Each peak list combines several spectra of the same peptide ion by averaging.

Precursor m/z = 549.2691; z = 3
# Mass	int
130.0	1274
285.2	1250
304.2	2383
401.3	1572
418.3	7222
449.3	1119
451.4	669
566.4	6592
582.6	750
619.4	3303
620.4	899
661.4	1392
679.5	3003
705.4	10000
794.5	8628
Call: SQNHVIDFSSLDQR
ID confidence: probable
PTMs: none
Elemental formula: C69H108N22O25
Calculated monoisotopic mass: 1644.7856 Da
Matched intensity: 81%
Cleavages seen: 5 of 13
Peak identities:
* 418.3 = y3
* 705.4 = y6
* 566.4 = b5
* 679.5 = b6
* 794.5 = b7
* 285.2 = y2-18
* 401.3 = y3-17
* 449.3 = b4-18
* 661.4 = b6-18

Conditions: Source species: Zea mays. Frag. method: HCD. Fragments were measured at unit resolution, so match them within 0.5 m/z.